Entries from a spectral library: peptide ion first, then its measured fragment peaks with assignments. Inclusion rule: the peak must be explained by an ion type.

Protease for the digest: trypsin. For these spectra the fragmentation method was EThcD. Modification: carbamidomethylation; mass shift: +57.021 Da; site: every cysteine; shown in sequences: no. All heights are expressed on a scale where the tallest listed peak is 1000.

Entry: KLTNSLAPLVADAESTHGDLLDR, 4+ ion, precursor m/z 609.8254
(360.261,217) "c_3",(364.719,422) "b_7^2",(413.246,156) "b_8^2"
(469.788,222) "b_9^2",(474.305,302) "c_4",(499.245,147) "z_9^2"
(519.323,493) "b_10^2",(554.841,191) "b_11^2",(561.337,223) "c_5"
(563.768,199) "z_10^2",(570.289,1000) "y_16^3",(593.968,178) "y_17^3"
(605.572,313) "parent-NH3^4",(664.808,539) "y_12^2",(700.328,786) "y_13^2"
(720.907,418) "c_14^2",(728.431,513) "b_7",(741.859,147) "z_14^2"
(749.861,329) "y_14^2",(750.365,343) "y_14^2 13C",(842.512,167) "c_8"
(854.930,378) "y_16^2",(855.432,512) "y_16^2 13C",(882.440,179) "z_17^2"
(911.987,385) "c_18^2",(938.982,244) "z_18^2",(969.505,224) "c_19^2"
(970.005,356) "c_19^2 13C",(982.500,384) "z_19^2",(997.484,326) "z_9"
(1013.507,184) "y_9",(1039.521,410) "z_20^2",(1082.587,145) "c_21^2"
(1125.702,157) "c_11",(1140.102,637) "c_22^2",(1140.602,975) "c_22^2 13C"
(1146.588,151) "z_22^2",(1147.089,239) "z_22^2 13C",(1311.766,280) "c_13"
(1440.812,140) "c_14"
Est. probability: 0.99

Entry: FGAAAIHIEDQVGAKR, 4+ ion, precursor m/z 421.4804
(175.119,76) "y_1",(257.665,79) "z_5^2",(358.233,81) "z_3"
(413.263,1000) "y_4-H2O",(464.256,103) "c_9^2",(500.271,79) "z_9^2"
(508.280,130) "y_9^2",(512.614,226) "y_15^3",(531.290,86) "b_6"
(568.797,98) "z_10^2",(635.329,126) "c_12^2",(660.861,186) "z_12^2"
(663.843,184) "c_13^2",(696.378,96) "z_13^2",(699.362,82) "c_14^2"
(763.409,427) "c_15^2",(927.500,102) "c_9",(1042.530,80) "c_10"
Est. probability: 0.99

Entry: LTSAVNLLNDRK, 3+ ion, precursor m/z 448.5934
(131.094,30) "z_1",(187.144,112) "a_2",(215.139,318) "b_2"
(287.195,182) "z_2",(390.234,44) "c_4",(402.222,205) "z_3"
(442.589,393) "parent-H2O^3",(472.274,34) "b_5",(489.303,139) "c_5"
(513.794,123) "z_9^2",(516.265,179) "z_4",(521.803,56) "y_9^2"
(557.310,150) "z_10^2",(565.319,1000) "y_10^2",(603.345,278) "c_6"
(607.840,228) "c_11^2",(615.843,264) "y_11^2",(629.348,146) "z_5"
(716.429,178) "c_7",(742.432,229) "z_6",(758.450,34) "y_6"
(829.513,243) "c_8",(856.474,130) "z_7",(872.492,66) "y_7"
(943.555,414) "c_9",(955.543,64) "z_8",(1026.579,88) "z_9"
(1058.582,457) "c_10",(1114.618,52) "z_10+H",(1214.682,221) "c_11"
Est. probability: 0.99

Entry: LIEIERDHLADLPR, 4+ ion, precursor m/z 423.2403
(199.180,428) "a_2",(227.175,373) "b_2",(460.738,106) "z_8^2"
(486.328,268) "c_4",(488.592,1000) "y_12^3",(512.283,605) "c_8^2"
(526.287,186) "y_13^3",(526.620,250) "y_13^3 13C",(538.789,545) "z_9^2"
(568.826,153) "c_9^2",(603.311,612) "z_10^2",(604.344,192) "c_10^2"
(615.371,643) "c_5",(661.856,363) "c_11^2",(668.386,148) "z_6"
(724.374,613) "z_12^2",(732.381,128) "y_12^2",(732.885,128) "y_12^2 13C"
(766.924,339) "c_13^2",(1077.576,113) "z_9+H"
Est. probability: 0.90